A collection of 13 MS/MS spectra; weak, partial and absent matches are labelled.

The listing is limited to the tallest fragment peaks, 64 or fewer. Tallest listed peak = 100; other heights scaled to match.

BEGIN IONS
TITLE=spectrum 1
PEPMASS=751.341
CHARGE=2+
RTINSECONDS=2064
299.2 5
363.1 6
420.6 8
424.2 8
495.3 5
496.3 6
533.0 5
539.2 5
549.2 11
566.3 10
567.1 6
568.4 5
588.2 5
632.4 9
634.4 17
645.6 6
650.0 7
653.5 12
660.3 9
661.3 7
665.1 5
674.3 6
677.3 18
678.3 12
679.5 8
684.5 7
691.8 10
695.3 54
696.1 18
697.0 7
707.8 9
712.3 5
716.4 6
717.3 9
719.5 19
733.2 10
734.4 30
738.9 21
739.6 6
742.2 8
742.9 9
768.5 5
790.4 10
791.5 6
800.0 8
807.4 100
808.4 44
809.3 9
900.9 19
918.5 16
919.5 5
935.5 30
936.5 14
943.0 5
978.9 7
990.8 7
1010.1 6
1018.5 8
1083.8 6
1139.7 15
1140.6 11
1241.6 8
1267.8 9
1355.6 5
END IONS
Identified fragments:
| m/z | ion |
|---|---|
| 424.2 | y3 +YNK |
| 495.3 | y4 +A |
| 566.3 | y5 +A |
| 653.5 | y6 +S |
| 807.4 | y8 +PG |
| 935.5 | y9 +Q |
| 1139.7 | y11 +GF |
| 1267.8 | y12 +Q |
| 634.4 | y12++ |
| 707.8 | y13++ +M[Oxidation] |
| 363.1 | b3 +SM[Oxidation]Q |
| 695.3 | b6 +GFQ |
| 1241.6 | b12 |
| 1355.6 | b13 +N |
| 790.4 | y8-NH3 |
| 549.2 | b5-H2O |
| 677.3 | b6-H2O |
| 539.2 | a5 |
| 918.5 | b9-H2O or y9-NH3 |
| 742.2 | p-H2O++ |
| 696.1 | b6 isotope |
| 791.5 | y8-NH3 isotope |
| 808.4 | y8 isotope |
| 1140.6 | y11 isotope |
Sequence: SM[Oxidation]QGFQPGSAAYNK (99%)
Chemical formula: C64H96N18O22S

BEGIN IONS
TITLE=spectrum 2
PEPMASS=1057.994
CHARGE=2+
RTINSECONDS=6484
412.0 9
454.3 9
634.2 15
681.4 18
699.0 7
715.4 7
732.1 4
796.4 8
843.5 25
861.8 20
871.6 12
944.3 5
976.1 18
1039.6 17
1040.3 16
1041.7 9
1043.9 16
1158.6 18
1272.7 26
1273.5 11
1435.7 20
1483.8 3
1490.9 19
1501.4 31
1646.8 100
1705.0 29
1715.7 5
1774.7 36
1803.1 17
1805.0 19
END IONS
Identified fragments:
| m/z | ion |
|---|---|
| 412.0 | y3 +VM[Oxidation]M[Oxidation] |
| 1158.6 | y9 |
| 1272.7 | y10 +N |
| 1435.7 | y11 +Y |
| 1774.7 | y14 +EPL |
| 843.5 | b7 |
| 1803.1 | b15 |
| 1273.5 | y10 isotope |
Sequence: VQIEPLYNQEQFDVVM[Oxidation]M[Oxidation] (90%)
Chemical formula: C93H143N21O31S2

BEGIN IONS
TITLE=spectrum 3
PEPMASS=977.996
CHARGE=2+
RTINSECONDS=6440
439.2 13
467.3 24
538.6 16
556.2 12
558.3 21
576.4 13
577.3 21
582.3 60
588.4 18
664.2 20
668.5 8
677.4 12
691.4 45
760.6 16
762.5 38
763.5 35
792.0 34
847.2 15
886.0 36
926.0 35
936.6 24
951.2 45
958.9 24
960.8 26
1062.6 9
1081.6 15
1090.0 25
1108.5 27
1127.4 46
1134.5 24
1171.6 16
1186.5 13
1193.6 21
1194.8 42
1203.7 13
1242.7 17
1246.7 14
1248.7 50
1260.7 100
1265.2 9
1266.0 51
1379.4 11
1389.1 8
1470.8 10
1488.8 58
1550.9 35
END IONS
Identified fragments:
| m/z | ion |
|---|---|
| 576.4 | y6 |
| 691.4 | y7 +D |
| 762.5 | y8 +A |
| 1203.7 | y12 |
| 1260.7 | y13 +G |
| 1488.8 | y15 +DI |
| 467.3 | b5 |
| 582.3 | b6 +D |
| 1193.6 | b12 |
| 558.3 | y6-H2O |
| 1242.7 | y13-H2O |
| 1470.8 | y15-H2O |
| 677.4 | b7-H2O |
| 1062.6 | b11-H2O |
| 1246.7 | b13-H2O |
| 439.2 | a5 |
Sequence: [Gln->pyro-Glu]-QQAGVDIGNTIIADGSGLSR (90%)
Chemical formula: C81H135N25O31

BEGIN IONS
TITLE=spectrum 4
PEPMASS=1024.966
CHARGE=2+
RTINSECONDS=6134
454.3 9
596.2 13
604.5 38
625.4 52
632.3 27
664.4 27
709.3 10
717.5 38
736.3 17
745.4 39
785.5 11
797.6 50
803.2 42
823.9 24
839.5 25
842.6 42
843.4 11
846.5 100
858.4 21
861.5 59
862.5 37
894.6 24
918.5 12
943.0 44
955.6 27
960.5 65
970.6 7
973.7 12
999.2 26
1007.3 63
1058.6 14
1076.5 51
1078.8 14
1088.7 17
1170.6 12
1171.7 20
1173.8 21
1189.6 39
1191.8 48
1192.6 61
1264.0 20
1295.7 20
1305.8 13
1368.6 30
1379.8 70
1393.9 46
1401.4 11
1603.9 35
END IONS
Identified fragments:
| m/z | ion |
|---|---|
| 861.5 | y7 |
| 1076.5 | y10 +GGT |
| 1191.8 | y11 +D |
| 596.2 | y11++ |
| 709.3 | y13++ +LI |
| 1603.9 | y14 +W |
| 632.3 | b5 |
| 745.4 | b6 +L |
| 858.4 | b7 +I |
| 1058.6 | y10-H2O |
| 955.6 | b8-H2O |
| 1170.6 | b11-H2O |
| 862.5 | y7 isotope |
Sequence: DENSWLIDGGTPIDDVM[Oxidation]R (90%)
Chemical formula: C86H133N23O33S

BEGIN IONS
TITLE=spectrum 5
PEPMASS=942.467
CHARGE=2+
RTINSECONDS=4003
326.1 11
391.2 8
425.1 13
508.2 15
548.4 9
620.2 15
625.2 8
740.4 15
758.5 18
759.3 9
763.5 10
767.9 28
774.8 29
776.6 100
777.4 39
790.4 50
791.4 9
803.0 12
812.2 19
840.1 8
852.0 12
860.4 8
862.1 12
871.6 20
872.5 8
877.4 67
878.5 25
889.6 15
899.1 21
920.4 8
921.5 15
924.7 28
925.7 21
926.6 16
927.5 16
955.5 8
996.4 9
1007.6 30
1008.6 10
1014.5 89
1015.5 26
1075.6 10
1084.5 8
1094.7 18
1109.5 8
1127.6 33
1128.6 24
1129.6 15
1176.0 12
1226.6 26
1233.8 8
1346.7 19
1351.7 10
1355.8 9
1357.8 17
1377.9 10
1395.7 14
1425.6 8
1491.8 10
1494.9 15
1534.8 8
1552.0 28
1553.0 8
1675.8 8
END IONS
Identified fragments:
| m/z | ion |
|---|---|
| 391.2 | y3 +SER |
| 620.2 | y5 +ND |
| 790.4 | y7 +GL |
| 877.4 | y8 +S |
| 1014.5 | y9 +H |
| 1127.6 | y10 +L |
| 1226.6 | y11 +V |
| 1355.8 | y12 +E |
| 776.6 | y14++ +PV |
| 812.2 | y15++ +A |
| 1007.6 | b9 |
| 1094.7 | b10 +S |
| 860.4 | y8-NH3 |
| 996.4 | y9-H2O |
| 1109.5 | y10-H2O |
| 1534.8 | y14-NH3 |
| 803.0 | y15-H2O++ |
| 740.4 | b7-NH3 |
| 791.4 | y7 isotope |
| 878.5 | y8 isotope |
| 1008.6 | b9 isotope |
| 1015.5 | y9 isotope |
| 1128.6 | y10 isotope |
Sequence: FNAPVEVLHSGLNDSER (99%)
Chemical formula: C81H126N24O28

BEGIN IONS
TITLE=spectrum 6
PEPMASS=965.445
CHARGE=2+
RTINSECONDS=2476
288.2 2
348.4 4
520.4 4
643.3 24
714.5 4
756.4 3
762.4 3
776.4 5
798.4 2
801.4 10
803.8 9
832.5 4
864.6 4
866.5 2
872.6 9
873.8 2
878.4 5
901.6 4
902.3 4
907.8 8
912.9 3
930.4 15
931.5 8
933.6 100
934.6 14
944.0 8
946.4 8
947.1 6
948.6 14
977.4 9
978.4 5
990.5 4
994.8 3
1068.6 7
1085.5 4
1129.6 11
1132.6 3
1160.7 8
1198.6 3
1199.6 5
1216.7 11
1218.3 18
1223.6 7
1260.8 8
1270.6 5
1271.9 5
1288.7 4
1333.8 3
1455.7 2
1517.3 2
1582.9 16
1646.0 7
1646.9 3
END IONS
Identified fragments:
| m/z | ion |
|---|---|
| 288.2 | y2 +IR |
| 643.3 | y5 +PEE |
| 714.5 | y6 +A |
| 801.4 | y7 +S |
| 872.6 | y8 +A |
| 1132.6 | y10 +M[Oxidation]I |
| 1646.0 | y16 |
| 798.4 | b8 |
| 1129.6 | b11 +M[Oxidation]IA |
| 1216.7 | b12 +S |
| 1198.6 | b12-H2O |
| 1199.6 | b12-NH3 |
| 1270.6 | b13-NH3 |
| 1646.9 | y16 isotope |
Sequence: M[Oxidation]HGGAQAEM[Oxidation]IASAPEEIR (90%)
Chemical formula: C78H128N24O29S2

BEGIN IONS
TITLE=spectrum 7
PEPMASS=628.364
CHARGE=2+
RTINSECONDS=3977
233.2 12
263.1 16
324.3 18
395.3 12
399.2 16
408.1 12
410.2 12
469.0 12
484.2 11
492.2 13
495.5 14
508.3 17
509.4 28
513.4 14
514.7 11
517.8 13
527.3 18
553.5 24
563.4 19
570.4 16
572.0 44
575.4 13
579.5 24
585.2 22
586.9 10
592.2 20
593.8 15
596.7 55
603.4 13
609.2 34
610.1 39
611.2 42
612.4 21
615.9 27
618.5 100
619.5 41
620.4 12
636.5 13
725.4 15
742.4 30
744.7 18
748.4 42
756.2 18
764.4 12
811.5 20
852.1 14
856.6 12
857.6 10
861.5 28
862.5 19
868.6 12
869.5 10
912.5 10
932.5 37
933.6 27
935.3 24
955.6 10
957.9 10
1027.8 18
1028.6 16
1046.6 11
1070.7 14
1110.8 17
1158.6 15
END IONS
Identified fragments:
| m/z | ion |
|---|---|
| 492.2 | y4 |
| 748.4 | y6 +QQ |
| 861.5 | y7 +L |
| 932.5 | y8 +A |
| 572.0 | y10++ +PI |
| 324.3 | b3 +LPI |
| 395.3 | b4 +A |
| 508.3 | b5 +L |
| 636.5 | b6 +Q |
| 764.4 | b7 +Q |
| 618.5 | b6-H2O |
| 862.5 | y7 isotope |
| 933.6 | y8 isotope |
Sequence: LPIALQQAVM[Oxidation]R (99%)
Chemical formula: C55H98N16O15S

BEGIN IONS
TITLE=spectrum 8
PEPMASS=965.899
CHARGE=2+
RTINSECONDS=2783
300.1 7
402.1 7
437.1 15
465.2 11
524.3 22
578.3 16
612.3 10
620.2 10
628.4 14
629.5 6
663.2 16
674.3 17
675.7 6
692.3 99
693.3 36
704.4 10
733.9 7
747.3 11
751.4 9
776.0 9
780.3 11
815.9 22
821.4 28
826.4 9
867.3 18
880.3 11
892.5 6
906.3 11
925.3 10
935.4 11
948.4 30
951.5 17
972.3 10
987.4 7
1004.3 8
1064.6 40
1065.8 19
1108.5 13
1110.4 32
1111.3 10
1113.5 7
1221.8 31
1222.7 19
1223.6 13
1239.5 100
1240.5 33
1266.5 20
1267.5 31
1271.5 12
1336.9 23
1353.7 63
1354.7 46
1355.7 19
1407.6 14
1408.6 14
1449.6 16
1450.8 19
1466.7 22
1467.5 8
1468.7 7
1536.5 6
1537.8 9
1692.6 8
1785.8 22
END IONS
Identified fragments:
| m/z | ion |
|---|---|
| 524.3 | y4 |
| 1266.5 | y12 |
| 1353.7 | y13 +S |
| 1466.7 | y14 +I |
| 733.9 | y14++ |
| 465.2 | b4 |
| 578.3 | b5 +I |
| 780.3 | b7 +SD |
| 1407.6 | b14 |
| 1536.5 | b15 +E |
| 1449.6 | y14-NH3 |
| 437.1 | a4 |
| 1354.7 | y13 isotope |
| 1408.6 | b14 isotope |
| 1467.5 | y14 isotope |
Sequence: DEGYISDTGDAEPGETM[Oxidation]K (90%)
Chemical formula: C78H119N19O36S

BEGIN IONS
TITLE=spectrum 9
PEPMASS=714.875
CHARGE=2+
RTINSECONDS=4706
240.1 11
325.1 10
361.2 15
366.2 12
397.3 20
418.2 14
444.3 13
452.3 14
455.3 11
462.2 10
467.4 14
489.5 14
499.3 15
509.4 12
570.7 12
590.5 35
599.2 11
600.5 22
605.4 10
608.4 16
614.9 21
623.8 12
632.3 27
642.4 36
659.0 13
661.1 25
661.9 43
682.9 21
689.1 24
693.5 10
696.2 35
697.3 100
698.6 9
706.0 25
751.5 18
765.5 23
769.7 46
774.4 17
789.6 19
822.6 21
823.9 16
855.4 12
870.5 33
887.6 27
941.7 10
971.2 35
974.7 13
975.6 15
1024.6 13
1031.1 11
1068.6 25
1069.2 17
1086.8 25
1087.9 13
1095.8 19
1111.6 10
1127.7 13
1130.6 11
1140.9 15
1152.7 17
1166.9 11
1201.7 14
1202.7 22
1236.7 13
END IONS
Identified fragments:
| m/z | ion |
|---|---|
| 361.2 | y3 +GER |
| 418.2 | y4 +G |
| 489.5 | y5 +A |
| 590.5 | y6 +T |
| 774.4 | y8 +LA |
| 887.6 | y9 +L |
| 444.3 | y9++ |
| 1130.6 | y11 +EN |
| 1201.7 | y12 +A |
| 1068.6 | b11 |
| 751.5 | b7-NH3 |
| 1236.7 | b13-H2O |
| 706.0 | p-H2O++ |
Sequence: NIAENLLATAGGER (99%)
Chemical formula: C59H101N19O22

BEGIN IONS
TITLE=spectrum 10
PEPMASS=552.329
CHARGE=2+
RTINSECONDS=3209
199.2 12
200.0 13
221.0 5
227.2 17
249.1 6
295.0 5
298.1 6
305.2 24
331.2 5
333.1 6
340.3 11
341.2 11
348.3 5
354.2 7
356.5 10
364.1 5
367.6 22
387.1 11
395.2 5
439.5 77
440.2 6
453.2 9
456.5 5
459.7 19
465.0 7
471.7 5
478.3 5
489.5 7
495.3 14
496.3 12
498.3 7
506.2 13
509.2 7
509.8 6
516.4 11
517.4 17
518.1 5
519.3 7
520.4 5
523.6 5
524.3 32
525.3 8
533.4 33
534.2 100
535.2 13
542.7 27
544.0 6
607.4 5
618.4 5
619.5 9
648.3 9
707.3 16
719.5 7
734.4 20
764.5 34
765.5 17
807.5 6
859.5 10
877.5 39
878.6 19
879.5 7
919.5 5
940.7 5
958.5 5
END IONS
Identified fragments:
| m/z | ion |
|---|---|
| 331.2 | y3 +LAK |
| 478.3 | y4 +M[Oxidation] |
| 707.3 | y6 +TQ |
| 354.2 | y6++ |
| 764.5 | y7 +G |
| 877.5 | y8 +I |
| 439.5 | y8++ |
| 227.2 | b2 +IL |
| 340.3 | b3 +I |
| 498.3 | b5 +GT |
| 200.0 | y2-H2O |
| 859.5 | y8-H2O |
| 199.2 | a2 |
| 765.5 | y7 isotope |
| 878.6 | y8 isotope |
Sequence: ILIGTQM[Oxidation]LAK (50%); alternatively ILLGTQM[Oxidation]IAK (50%)
Mass alone cannot separate the I and L versions.

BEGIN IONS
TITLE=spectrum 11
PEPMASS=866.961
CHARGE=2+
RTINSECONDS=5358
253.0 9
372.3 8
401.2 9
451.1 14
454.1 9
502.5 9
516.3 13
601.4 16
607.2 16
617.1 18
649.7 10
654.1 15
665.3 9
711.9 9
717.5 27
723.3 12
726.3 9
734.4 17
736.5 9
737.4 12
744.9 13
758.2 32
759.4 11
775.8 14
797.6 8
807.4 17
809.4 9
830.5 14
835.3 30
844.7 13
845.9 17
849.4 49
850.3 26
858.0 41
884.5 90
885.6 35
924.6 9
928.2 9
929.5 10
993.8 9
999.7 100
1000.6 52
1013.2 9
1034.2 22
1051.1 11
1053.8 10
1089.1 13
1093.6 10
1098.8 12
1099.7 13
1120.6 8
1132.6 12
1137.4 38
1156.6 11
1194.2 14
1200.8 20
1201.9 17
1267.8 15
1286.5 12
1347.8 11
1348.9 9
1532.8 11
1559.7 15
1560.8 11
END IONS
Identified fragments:
| m/z | ion |
|---|---|
| 401.2 | y3 +LLR |
| 502.5 | y4 +T |
| 601.4 | y5 +V |
| 884.5 | y8 +PSV |
| 999.7 | y9 +D |
| 1098.8 | y10 +V |
| 1532.8 | y14 |
| 734.4 | b7 |
| 849.4 | b8 +D |
| 1132.6 | b11 +PSV |
| 758.2 | y14-H2O++ |
| 607.2 | a6 |
| 858.0 | p-H2O++ |
| 850.3 | b8 isotope |
| 885.6 | y8 isotope |
| 1000.6 | y9 isotope |
Sequence: VTGEM[Oxidation]TVDPSVVTLLR (90%)
Chemical formula: C74H129N19O26S

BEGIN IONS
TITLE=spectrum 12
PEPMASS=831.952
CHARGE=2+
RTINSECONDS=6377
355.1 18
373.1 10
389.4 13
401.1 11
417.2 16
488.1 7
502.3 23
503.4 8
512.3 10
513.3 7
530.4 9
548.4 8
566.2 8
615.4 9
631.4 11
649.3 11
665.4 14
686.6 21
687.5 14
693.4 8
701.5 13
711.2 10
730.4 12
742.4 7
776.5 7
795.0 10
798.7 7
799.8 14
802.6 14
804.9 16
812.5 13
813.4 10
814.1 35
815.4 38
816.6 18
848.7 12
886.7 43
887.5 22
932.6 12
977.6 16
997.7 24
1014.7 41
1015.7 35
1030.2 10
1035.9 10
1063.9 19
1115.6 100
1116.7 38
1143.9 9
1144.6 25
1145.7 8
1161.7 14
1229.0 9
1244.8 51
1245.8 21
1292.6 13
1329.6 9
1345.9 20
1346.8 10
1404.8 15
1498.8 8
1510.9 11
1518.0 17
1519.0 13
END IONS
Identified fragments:
| m/z | ion |
|---|---|
| 389.4 | y3 +ELK |
| 502.3 | y4 +L |
| 615.4 | y5 +I |
| 686.6 | y6 +A |
| 815.4 | y7 +E |
| 886.7 | y8 +A |
| 1014.7 | y9 +Q |
| 1115.6 | y10 +T |
| 1244.8 | y11 +E |
| 1345.9 | y12 +T |
| 548.4 | b5 |
| 649.3 | b6 +T |
| 848.7 | b8 +QA |
| 977.6 | b9 +E |
| 1161.7 | b11 +AI |
| 798.7 | y7-NH3 |
| 997.7 | y9-NH3 |
| 530.4 | b5-H2O |
| 631.4 | b6-H2O |
| 1144.6 | b11-NH3 |
| 503.4 | y4 isotope |
| 887.5 | y8 isotope |
| 1116.7 | y10 isotope |
| 1145.7 | b11-NH3 isotope |
| 1245.8 | y11 isotope |
| 1346.8 | y12 isotope |
Sequence: FGITETQAEAILELK (99%)
Chemical formula: C75H123N17O25

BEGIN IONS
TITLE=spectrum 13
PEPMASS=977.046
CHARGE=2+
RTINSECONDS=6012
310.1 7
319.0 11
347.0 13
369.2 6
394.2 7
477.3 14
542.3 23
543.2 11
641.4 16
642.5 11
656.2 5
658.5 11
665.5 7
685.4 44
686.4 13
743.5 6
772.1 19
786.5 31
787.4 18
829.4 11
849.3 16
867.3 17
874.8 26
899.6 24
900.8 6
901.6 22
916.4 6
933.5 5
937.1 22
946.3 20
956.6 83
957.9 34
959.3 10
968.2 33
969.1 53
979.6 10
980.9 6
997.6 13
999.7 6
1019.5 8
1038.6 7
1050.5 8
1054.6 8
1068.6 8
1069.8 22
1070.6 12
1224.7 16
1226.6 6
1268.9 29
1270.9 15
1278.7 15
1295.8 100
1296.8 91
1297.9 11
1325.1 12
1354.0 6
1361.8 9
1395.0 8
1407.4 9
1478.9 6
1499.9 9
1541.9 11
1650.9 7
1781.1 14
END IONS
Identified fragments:
| m/z | ion |
|---|---|
| 685.4 | y6 |
| 786.5 | y7 +T |
| 899.6 | y8 +L |
| 956.6 | y9 +G |
| 1069.8 | y10 +I |
| 1295.8 | y12 +PE |
| 1395.0 | y13 +V |
| 1541.9 | y14 +M[Oxidation] |
| 658.5 | b6 |
| 997.6 | b9 +PEI |
| 1054.6 | b10 +G |
| 1268.9 | b12 +LT |
| 1278.7 | y12-NH3 |
| 394.2 | b4-H2O |
| 542.3 | b5-NH3 |
| 641.4 | b6-NH3 |
| 979.6 | b9-H2O |
| 968.2 | p-H2O++ |
| 686.4 | y6 isotope |
| 787.4 | y7 isotope |
| 900.8 | y8 isotope |
| 1296.8 | y12 isotope |
Sequence: QALVM[Oxidation]VPEIGLTPQTIAR (90%)
Chemical formula: C86H149N23O26S

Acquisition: Digestion: trypsin. Peptide fragmentation: CID. Fragment m/z values are accurate only to about 0.5.